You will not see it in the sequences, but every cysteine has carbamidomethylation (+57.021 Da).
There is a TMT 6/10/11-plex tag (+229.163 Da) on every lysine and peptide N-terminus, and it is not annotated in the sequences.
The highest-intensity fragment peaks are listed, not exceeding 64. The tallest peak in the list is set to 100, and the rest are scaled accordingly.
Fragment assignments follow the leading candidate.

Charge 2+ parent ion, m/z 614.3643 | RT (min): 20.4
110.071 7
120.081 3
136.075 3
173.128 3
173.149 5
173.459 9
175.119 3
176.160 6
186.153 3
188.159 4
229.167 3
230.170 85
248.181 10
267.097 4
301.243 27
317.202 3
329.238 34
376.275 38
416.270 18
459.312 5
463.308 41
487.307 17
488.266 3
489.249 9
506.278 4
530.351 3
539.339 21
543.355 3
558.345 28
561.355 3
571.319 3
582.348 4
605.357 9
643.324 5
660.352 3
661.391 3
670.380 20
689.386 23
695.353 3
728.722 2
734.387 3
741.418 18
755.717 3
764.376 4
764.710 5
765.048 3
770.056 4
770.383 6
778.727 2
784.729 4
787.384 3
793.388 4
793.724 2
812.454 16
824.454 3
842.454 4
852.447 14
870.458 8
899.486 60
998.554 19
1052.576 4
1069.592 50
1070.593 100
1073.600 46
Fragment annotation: y(1) +K (376.275), y(2) +Y (539.339), y(3) +M (670.380), y(4) +A (741.418), y(5) +A (812.454), y(6) +S (899.486), b(1) +V (329.238), b(2) +S (416.270), b(3) +A (487.307), b(4) +A (558.345), b(5) +M (689.386), b(6) +Y (852.447), a(1) (301.243), a(3) (459.312), a(4) (530.351), a(5) (661.391), a(6) (824.454), parent-H2O²⁺ (605.357), imm(Y) (136.075), cleaved tag (230.170)
Likeliest peptide: VSAAMYK [99%]
Modifications: only the fixed ones
Precursor mass error: +3.4 ppm
Matched intensity: 51%
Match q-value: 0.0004
Source protein: Cytoplasmic FMR1-interacting protein 1 (CYFIP1, Q7L576)
Residues: 772-778
Order not shown by the fragments: none

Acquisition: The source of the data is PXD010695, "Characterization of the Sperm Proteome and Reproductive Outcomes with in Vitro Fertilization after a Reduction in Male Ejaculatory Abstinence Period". The sample was prepared from Homo sapiens. Sample details: material: sperm from semen; clinical group: normal. Digestion enzyme: trypsin. Note that the data were acquired on Orbitrap Fusion with HCD fragmentation.